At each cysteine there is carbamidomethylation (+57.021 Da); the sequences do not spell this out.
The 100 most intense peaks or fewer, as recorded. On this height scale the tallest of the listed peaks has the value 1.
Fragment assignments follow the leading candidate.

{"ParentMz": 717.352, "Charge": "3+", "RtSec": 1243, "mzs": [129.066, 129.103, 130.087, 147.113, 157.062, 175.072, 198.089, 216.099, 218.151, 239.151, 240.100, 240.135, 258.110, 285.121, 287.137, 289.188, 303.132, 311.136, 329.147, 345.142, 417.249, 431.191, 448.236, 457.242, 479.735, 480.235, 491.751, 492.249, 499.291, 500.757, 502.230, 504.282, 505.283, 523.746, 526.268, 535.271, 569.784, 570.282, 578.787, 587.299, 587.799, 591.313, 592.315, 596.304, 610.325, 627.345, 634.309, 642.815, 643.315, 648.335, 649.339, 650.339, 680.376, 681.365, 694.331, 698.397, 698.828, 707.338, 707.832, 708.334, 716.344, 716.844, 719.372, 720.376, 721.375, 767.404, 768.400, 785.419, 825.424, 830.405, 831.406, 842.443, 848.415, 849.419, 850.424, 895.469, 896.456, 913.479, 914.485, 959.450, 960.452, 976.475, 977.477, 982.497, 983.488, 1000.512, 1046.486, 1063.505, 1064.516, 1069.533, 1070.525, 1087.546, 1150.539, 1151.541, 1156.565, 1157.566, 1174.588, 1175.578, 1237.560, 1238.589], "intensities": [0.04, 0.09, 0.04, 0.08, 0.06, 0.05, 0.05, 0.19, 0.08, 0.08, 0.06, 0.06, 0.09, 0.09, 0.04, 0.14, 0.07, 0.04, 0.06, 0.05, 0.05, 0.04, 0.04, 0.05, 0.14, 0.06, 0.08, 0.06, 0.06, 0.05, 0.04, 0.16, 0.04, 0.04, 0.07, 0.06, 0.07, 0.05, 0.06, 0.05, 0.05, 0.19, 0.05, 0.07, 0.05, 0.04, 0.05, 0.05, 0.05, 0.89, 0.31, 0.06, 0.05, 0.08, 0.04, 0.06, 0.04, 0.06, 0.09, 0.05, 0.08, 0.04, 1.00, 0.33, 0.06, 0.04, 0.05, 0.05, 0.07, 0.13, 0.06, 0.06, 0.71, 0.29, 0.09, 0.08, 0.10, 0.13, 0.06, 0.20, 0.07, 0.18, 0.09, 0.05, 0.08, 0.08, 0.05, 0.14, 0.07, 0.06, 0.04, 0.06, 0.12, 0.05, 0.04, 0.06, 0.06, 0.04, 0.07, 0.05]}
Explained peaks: 147.113 is y1 | 218.151 is y2 | 289.188 is y3 | 417.249 is y4 | 504.282 is y5 | 591.313 is y6 | 648.335 is y7 | 719.372 is y8 | 848.415 is y9 | 976.475 is y10 | 1063.505 is y11 | 1150.539 is y12 | 1237.560 is y13 | 499.291 is b4 | 627.345 is b5 | 785.419 is b7 | 842.443 is b8 | 913.479 is b9 | 457.242 is b9++ | 1000.512 is b10 | 500.757 is b10++ | 1087.546 is b11 | 1174.588 is b12 | 129.103 is y1-H2O | 130.087 is y1-NH3 | 830.405 is y9-H2O | 959.450 is y10-NH3 | 479.735 is y10-H2O++ | 1046.486 is y11-NH3 | 523.746 is y11-NH3++ | 239.151 is b2-H2O | 240.135 is b2-NH3 | 610.325 is b5-NH3 | 680.376 is b6-H2O | 681.365 is b6-NH3 | 767.404 is b7-H2O | 768.400 is b7-NH3 | 825.424 is b8-NH3 | 895.469 is b9-H2O | 896.456 is b9-NH3 | 448.236 is b9-H2O++ | 982.497 is b10-H2O | 983.488 is b10-NH3 | 491.751 is b10-H2O++ | 1069.533 is b11-H2O | 535.271 is b11-H2O++ | 1156.565 is b12-H2O | 578.787 is b12-H2O++ | 642.815 is b13-H2O++ | 707.338 is b14-H2O++ | 707.832 is b14-NH3++ | 129.066 is int. GA | 157.062 is int. SS-H2O | 175.072 is int. SS | 198.089 is int. SQ-H2O | 216.099 is int. SQ | 240.100 is int. EQ-H2O | 258.110 is int. EQ | 285.121 is int. SSQ-H2O | 287.137 is int. QAS | 303.132 is int. SSQ | 311.136 is int. EQA-H2O | 329.147 is int. EQA | 345.142 is int. SQE | 480.235 is y10-H2O++ M+1 | 492.249 is b10-H2O++ M+1 | 505.283 is y5 M+1 | 592.315 is y6 M+1 | 643.315 is b13-H2O++ M+1 | 649.339 is y7 M+1 | 650.339 is y7 M+2 | 708.334 is b14-NH3++ M+1 | 720.376 is y8 M+1 | 721.375 is y8 M+2 | 831.406 is y9-H2O M+1 | 849.419 is y9 M+1 | 850.424 is y9 M+2 | 914.485 is b9 M+1 | 960.452 is y10-NH3 M+1 | 977.477 is y10 M+1 | 1064.516 is y11 M+1 | 1151.541 is y12 M+1 | 1157.566 is b12-H2O M+1
Likeliest peptide: QKLEQASGASSSQEAGSSQAAK - high
Modifications: none
Elemental formula: C85H144N28O37
Calculated mass: 2149.0247 Da
Intensity explained: 91%
From protein: tRNA-splicing endonuclease subunit Sen34 (TSEN34, Q9BSV6)
Residues: 125-146

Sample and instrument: Origin (species): Homo sapiens. Peptides were produced with trypsin as the protease. Fragmentation technique: HCD.